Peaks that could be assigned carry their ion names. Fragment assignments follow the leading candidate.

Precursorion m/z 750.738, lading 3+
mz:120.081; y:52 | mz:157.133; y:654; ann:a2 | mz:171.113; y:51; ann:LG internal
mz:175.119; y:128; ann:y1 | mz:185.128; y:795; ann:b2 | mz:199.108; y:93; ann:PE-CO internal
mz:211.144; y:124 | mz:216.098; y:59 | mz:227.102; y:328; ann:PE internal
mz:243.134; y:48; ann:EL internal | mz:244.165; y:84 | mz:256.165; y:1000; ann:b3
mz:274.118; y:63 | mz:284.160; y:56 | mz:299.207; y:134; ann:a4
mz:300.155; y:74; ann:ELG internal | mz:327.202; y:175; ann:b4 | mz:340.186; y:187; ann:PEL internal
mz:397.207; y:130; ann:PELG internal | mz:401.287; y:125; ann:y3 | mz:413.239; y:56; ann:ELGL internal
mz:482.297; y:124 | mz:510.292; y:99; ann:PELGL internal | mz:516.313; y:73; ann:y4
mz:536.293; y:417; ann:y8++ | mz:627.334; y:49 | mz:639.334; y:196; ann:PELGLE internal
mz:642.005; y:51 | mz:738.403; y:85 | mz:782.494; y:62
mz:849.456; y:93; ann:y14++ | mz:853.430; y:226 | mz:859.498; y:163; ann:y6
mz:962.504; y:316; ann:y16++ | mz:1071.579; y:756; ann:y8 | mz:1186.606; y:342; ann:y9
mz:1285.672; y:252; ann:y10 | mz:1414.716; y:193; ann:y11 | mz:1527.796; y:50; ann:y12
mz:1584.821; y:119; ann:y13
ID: ALAAPELGLEVDPDTK[+114.0429]DLLR, probability 99%
Formula: C98H164N26O34; Theoretical neutral mass: 2249.1903 Da; Share of listed intensity explained: 87%; Cleavages seen: 14 of 19; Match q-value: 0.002; Protein: 40s ribosomal protein s17 (A0A0F7SNK2); Location: 146-165; Taxon: Phaffia rhodozyma; Neutral mass: 2249.192 Da; Termini: one end was not made by the enzyme

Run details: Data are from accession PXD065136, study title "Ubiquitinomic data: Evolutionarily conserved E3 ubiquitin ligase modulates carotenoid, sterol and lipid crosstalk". Organism(s): Phaffia rhodozyma. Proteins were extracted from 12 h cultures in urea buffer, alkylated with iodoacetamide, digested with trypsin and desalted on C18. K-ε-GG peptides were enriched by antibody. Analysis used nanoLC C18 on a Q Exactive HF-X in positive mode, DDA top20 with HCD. The sample: strain: CBS 6938; material: cells; time: 12 h culture; extract: K-ε-GG ubiquitin remnant peptide enrichment. Proteins were cut into peptides with trypsin. For these measurements the instrument was Q Exactive HF-X and fragmentation was done by HCD.